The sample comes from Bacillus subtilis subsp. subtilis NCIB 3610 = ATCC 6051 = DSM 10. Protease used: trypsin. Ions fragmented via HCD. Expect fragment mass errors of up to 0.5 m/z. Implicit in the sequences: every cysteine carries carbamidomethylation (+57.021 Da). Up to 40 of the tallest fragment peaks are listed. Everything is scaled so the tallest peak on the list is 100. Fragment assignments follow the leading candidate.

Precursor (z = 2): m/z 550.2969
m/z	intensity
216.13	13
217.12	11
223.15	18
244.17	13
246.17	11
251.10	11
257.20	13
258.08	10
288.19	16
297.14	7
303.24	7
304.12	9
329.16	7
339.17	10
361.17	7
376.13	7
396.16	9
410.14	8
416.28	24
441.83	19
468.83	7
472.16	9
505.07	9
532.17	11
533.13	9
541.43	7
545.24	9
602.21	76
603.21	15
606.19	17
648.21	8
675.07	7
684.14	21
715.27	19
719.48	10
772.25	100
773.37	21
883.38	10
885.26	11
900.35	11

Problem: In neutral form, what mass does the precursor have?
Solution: Neutral mass: 1098.579 Da; formula: (m/z − 1.00728) × 2.

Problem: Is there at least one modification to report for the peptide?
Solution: No modification to report.

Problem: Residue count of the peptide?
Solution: The peptide has 12 residues.

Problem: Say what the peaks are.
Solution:
- 246.17: y2+ +AR
- 416.28: y4+ +AV
- 545.24: y5+ +E
- 602.21: y6+ +G
- 715.27: y7+ +I
- 772.25: y8+ +G
- 900.35: y9+ +Q
- 684.14: b8+
- 883.38: y9-NH3+
- 541.43: precursor-H2O++
- 603.21: y6+ isotope
- 773.37: y8+ isotope

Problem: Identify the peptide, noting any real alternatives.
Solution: GAAQGIGEAVAR
Est. probability: 99%

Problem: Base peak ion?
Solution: The ion y8+ accounts for m/z 772.25: the last 8 residues (GIGEAVAR), charge 1+.